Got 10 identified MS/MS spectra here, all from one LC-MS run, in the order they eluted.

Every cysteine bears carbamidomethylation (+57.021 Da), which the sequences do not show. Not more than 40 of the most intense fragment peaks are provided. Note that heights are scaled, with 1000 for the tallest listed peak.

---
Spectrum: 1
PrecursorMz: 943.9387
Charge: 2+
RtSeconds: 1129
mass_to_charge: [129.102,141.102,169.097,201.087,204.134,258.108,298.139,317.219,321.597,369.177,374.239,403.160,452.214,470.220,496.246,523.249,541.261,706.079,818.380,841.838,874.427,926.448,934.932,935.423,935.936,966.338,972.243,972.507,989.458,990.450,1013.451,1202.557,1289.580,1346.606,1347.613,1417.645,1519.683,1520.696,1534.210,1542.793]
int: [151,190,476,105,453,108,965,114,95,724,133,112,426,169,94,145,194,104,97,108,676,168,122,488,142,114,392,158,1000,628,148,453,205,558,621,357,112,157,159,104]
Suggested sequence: PAEATAGSGGVN[+0.9840]GGEEQGLGK
Confidence in the match: confident
Ions assigned:
y_1-H2O: 129.102
a_2: 141.102
b_2: 169.097
int(AE): 201.087
y_2: 204.134
int(EQ): 258.108
b_3: 298.139
y_3: 317.219
b_4: 369.177
y_4: 374.239
b_5-H2O: 452.214
b_5: 470.220
b_6-H2O: 523.249
b_6: 541.261
y_9: 874.427
parent-H2O^2+: 934.932
parent-NH3^2+: 935.423
y_10: 989.458
b_12: 1013.451
y_13: 1202.557
y_14: 1289.580
y_15: 1346.606
y_15 M+1: 1347.613
y_16: 1417.645

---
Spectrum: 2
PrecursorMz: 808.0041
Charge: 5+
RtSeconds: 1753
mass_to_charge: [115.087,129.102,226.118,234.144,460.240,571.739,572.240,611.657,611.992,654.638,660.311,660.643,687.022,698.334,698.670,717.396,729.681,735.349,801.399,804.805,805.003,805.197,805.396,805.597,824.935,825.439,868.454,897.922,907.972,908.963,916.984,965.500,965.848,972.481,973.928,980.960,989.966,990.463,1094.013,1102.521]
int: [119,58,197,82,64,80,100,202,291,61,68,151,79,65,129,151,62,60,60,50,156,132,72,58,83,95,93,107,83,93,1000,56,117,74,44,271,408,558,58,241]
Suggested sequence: KEESHSNDQSPQIRASPSPQPSSQPLQIHRQTPESK
Confidence in the match: fairly confident
Ions assigned:
y_1-H2O: 129.102
int(PQ): 226.118
y_2: 234.144
y_4: 460.240
b_10^2+: 571.739
b_10^2+ M+1: 572.240
y_16^3+: 611.657
y_16^3+ M+1: 611.992
b_18^3+: 660.311
b_18^3+ M+1: 660.643
y_12^2+: 717.396
b_20^3+: 735.349
y_14^2+: 824.935
y_14^2+ M+1: 825.439
y_15^2+: 868.454
b_16^2+: 897.922
y_16-H2O^2+: 907.972
y_16^2+: 916.984
b_18-H2O^2+: 980.960
b_18^2+: 989.966
b_18^2+ M+1: 990.463
b_20-NH3^2+: 1094.013
b_20^2+: 1102.521

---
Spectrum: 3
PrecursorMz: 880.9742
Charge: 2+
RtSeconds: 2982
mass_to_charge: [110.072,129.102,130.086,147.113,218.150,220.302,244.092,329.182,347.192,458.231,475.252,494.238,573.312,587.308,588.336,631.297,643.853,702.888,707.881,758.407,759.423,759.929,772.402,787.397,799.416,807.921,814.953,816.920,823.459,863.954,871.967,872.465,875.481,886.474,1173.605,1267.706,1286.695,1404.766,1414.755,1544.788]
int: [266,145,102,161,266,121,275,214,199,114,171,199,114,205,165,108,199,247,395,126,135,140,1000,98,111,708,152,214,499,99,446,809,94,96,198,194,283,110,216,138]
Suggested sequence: DQIHHRVSSLLQEAK
Confidence in the match: confident
Ions assigned:
imm. H: 110.072
y_1-H2O: 129.102
y_1-NH3: 130.086
y_1: 147.113
y_2: 218.150
b_2: 244.092
a_3: 329.182
y_3: 347.192
y_4: 475.252
b_4: 494.238
b_10^2+: 587.308
y_5: 588.336
b_5: 631.297
b_11^2+: 643.853
y_12^2+: 702.888
b_12^2+: 707.881
y_13^2+: 759.423
y_13^2+ M+1: 759.929
b_13^2+: 772.402
b_6: 787.397
b_14-NH3^2+: 799.416
b_14^2+: 807.921
y_14-NH3^2+: 814.953
y_14^2+: 823.459
parent-H2O^2+: 871.967
parent-NH3^2+: 872.465
y_8: 875.481
b_7: 886.474
b_10: 1173.605
y_11: 1267.706
b_11: 1286.695
y_12: 1404.766
b_12: 1414.755

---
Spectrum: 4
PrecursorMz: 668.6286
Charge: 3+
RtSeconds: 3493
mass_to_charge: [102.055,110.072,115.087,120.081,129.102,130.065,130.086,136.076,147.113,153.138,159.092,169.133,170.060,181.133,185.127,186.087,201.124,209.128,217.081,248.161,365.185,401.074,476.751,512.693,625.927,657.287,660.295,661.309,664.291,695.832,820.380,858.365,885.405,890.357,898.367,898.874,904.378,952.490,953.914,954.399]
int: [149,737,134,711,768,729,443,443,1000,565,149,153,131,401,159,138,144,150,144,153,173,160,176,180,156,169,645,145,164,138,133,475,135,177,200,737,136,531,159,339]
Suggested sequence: DN[+0.9840]RTATPQNFSNYESMK
Confidence in the match: fairly confident
Ions assigned:
imm. E: 102.055
imm. F: 120.081
y_1-H2O: 129.102
y_1-NH3: 130.086
imm. Y: 136.076
y_1: 147.113
y_3: 365.185
y_5: 657.287
b_6: 660.295
y_11-NH3^2+: 664.291
y_7: 858.365
b_8: 885.405

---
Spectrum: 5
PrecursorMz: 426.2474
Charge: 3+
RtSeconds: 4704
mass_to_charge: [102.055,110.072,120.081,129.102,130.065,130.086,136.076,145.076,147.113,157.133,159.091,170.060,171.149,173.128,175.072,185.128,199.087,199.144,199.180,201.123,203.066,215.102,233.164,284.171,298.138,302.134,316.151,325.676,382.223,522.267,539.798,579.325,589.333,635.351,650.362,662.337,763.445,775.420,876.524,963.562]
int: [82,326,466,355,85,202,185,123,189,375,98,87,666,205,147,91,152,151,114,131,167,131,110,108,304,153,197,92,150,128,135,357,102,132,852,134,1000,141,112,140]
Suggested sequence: VVN[+0.9840]SILAFREK
Confidence in the match: confident
Ions assigned:
imm. E: 102.055
imm. F: 120.081
y_1-H2O: 129.102
y_1-NH3: 130.086
y_1: 147.113
int(LA-CO): 157.133
a_2: 171.149
int(SI-CO): 173.128
int(N[+0.9840]S-CO): 175.072
int(LA): 185.128
b_2: 199.144
int(SI): 201.123
int(N[+0.9840]S): 203.066
int(VN[+0.9840]): 215.102
int(N[+0.9840]SI-H2O): 298.138
int(VN[+0.9840]S): 302.134
int(N[+0.9840]SI): 316.151
y_6^2+: 382.223
y_9^2+: 539.798
y_4: 579.325
y_10^2+: 589.333
y_5: 650.362
y_6: 763.445
y_7: 876.524
y_8: 963.562

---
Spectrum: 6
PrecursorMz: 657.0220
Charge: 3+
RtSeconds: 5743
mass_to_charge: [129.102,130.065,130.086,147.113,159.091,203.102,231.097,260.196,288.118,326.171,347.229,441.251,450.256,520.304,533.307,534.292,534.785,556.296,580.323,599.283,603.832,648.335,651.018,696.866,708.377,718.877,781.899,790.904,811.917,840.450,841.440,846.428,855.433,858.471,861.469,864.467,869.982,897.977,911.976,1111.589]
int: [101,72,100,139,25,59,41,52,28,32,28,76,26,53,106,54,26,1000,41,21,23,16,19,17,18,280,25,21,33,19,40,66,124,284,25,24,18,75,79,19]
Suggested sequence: TEGVTVRRPDPIDWSLK
Confidence in the match: confident
Ions assigned:
y_1-H2O: 129.102
y_1-NH3: 130.086
y_1: 147.113
imm. W: 159.091
a_2: 203.102
b_2: 231.097
y_2: 260.196
b_3: 288.118
int(DPI): 326.171
y_3: 347.229
b_8-H2O^2+: 441.251
b_8^2+: 450.256
y_4: 533.307
b_10^2+: 556.296
y_15^3+: 580.323
int(PIDWS): 599.283
y_5: 648.335
parent-H2O^3+: 651.018
b_13^2+: 718.877
b_14^2+: 811.917
y_7-NH3: 841.440
b_15-H2O^2+: 846.428
b_15^2+: 855.433
y_7: 858.471
y_15-NH3^2+: 861.469
y_15^2+: 869.982
b_16^2+: 911.976
b_10: 1111.589

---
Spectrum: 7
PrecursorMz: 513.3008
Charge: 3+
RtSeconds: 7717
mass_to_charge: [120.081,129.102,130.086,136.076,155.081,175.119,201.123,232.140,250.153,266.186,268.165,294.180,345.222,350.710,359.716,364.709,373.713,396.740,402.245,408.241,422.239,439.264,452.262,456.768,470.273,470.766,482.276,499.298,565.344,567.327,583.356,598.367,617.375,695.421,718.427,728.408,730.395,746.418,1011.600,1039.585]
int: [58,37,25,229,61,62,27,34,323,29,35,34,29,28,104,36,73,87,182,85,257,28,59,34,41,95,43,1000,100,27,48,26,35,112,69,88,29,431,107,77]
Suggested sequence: EALRLYPPVPGIGR
Confidence in the match: confident
Ions assigned:
imm. Y: 136.076
int(PG): 155.081
y_1: 175.119
y_2: 232.140
y_5^2+: 250.153
int(PGI): 268.165
int(PPV): 294.180
y_3: 345.222
b_6-H2O^2+: 364.709
b_6^2+: 373.713
y_8^2+: 396.740
y_4: 402.245
b_7^2+: 422.239
b_4-H2O: 452.262
b_4: 470.273
b_8^2+: 470.766
y_5-NH3: 482.276
y_5: 499.298
b_5-H2O: 565.344
b_5: 583.356
y_6: 598.367
y_7: 695.421
a_6: 718.427
b_6-H2O: 728.408
b_6: 746.418
a_9: 1011.600
b_9: 1039.585

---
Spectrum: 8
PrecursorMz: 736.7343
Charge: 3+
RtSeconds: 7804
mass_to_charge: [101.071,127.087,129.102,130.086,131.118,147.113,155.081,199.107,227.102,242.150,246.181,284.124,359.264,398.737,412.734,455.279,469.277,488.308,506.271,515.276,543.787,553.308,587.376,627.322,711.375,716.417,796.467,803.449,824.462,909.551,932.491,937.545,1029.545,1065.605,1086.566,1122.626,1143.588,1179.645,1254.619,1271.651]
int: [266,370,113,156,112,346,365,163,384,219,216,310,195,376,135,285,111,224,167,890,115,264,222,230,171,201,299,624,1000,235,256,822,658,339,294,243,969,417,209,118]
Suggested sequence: GPEIRTGILQGGPESEVELVK
Confidence in the match: confident
Ions assigned:
imm. Q: 101.071
a_2: 127.087
y_1-H2O: 129.102
y_1-NH3: 130.086
y_1: 147.113
b_2: 155.081
int(PE-CO): 199.107
int(PE): 227.102
int(LQ): 242.150
y_2: 246.181
b_3: 284.124
y_3: 359.264
b_8^2+: 412.734
b_9^2+: 469.277
y_4: 488.308
y_9-H2O^2+: 506.271
y_9^2+: 515.276
y_10^2+: 543.787
b_5: 553.308
y_5: 587.376
y_12-H2O^2+: 627.322
b_7: 711.375
y_6: 716.417
a_8: 796.467
y_7: 803.449
b_8: 824.462
a_9: 909.551
y_8: 932.491
b_9: 937.545
y_9: 1029.545
b_10: 1065.605
y_10: 1086.566
b_11: 1122.626
y_11: 1143.588
b_12: 1179.645
y_12-NH3: 1254.619
y_12: 1271.651

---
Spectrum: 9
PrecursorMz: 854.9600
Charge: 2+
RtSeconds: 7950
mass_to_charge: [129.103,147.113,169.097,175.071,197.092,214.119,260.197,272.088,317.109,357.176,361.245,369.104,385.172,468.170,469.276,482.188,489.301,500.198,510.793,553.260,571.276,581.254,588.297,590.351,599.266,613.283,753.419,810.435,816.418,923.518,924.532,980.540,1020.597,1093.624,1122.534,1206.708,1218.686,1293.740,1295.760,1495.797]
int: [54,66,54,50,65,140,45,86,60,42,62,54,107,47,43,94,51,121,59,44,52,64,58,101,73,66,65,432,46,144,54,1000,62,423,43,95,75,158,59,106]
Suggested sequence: VNN[+0.9840]SSLIGLGYTQTLK
Confidence in the match: confident
Ions assigned:
y_1-H2O: 129.103
y_1: 147.113
int(SS): 175.071
b_2-NH3: 197.092
b_2: 214.119
y_2: 260.197
int(NN[+0.9840]S): 317.109
y_3: 361.245
y_4: 489.301
y_5: 590.351
b_6-NH3: 599.266
y_6: 753.419
y_7: 810.435
y_8: 923.518
y_9: 980.540
y_10: 1093.624
y_11: 1206.708
y_12: 1293.740
y_14: 1495.797

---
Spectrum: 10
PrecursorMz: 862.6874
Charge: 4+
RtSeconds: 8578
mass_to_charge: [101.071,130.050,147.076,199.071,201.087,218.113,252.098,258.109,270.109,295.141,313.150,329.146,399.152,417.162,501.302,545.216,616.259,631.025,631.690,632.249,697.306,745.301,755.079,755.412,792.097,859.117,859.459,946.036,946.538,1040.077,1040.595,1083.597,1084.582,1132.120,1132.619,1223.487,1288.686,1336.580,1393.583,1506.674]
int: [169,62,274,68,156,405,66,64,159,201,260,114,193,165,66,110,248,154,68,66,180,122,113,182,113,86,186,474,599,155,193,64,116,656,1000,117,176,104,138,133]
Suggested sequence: [+42.0106]-ASSEQAEQPSQPSSTPGSENVLPREPLIATAVK
Confidence in the match: fairly confident
Ions assigned:
imm. Q: 101.071
b_2: 201.087
b_3-H2O: 270.109
int(QPS-H2O): 295.141
int(QPS): 313.150
int(EQA): 329.146
b_4-H2O: 399.152
b_4: 417.162
b_5: 545.216
b_6: 616.259
y_18^3+: 631.025
b_7: 745.301
y_22^3+: 755.079
y_22^3+ M+1: 755.412
y_25^3+: 859.117
y_18^2+: 946.036
y_18^2+ M+1: 946.538
y_20^2+: 1040.077
y_21^2+: 1083.597
y_22^2+: 1132.120
y_22^2+ M+1: 1132.619

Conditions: This one is from Homo sapiens. Sample details: method: Q Exactive, LC-MS/MS. Proteins were proteolysed with trypsin. These are HCD spectra.